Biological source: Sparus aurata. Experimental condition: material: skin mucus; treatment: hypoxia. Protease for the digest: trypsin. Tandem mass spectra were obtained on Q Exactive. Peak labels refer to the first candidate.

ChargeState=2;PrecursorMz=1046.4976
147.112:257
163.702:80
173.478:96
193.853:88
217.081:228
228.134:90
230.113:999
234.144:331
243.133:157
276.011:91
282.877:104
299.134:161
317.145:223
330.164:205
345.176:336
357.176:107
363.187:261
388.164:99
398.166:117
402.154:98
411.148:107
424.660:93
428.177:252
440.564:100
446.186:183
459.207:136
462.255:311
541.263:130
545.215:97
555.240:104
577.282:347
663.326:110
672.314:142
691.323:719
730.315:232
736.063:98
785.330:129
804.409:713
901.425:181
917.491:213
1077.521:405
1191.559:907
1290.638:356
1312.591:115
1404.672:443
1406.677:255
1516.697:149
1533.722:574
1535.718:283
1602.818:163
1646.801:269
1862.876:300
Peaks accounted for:
147.11  y1 +K
234.14  y2 +S
363.19  y3 +E
462.26  y4 +V
577.28  y5 +D
691.32  y6 +N
804.41  y7 +L
917.49  y8 +I
1077.52  y9 +C[Carbamidomethyl]
1191.56  y10 +N
1290.64  y11 +V
1404.67  y12 +N
1533.72  y13 +E
1646.80  y14 +L
1862.88  y16 +SE
230.11  b2 +TQ
317.15  b3 +S
446.19  b4 +E
901.43  b8
345.18  y3-H2O
1516.70  y13-NH3
299.13  b3-H2O
428.18  b4-H2O
541.26  b5-H2O
785.33  b7-NH3
217.08  internal SE
228.13  internal LN
243.13  internal EL
330.16  internal SEL
357.18  internal LEN
388.16  internal NC[Carbamidomethyl]I
459.21  internal SELE
Best match: TQSELENVNC[Carbamidomethyl]ILNDVESK, firm, 99%
Mods: carbamidomethylation on C10; Theoretical neutral mass: 2090.9790 Da; Precursor error: +0.8 ppm; Explained intensity: 80%; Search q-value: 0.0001; Source protein: Myosin-9 (MYH9, A0A671YF00); Species: Sparus aurata; Measured neutral mass: 2090.981 Da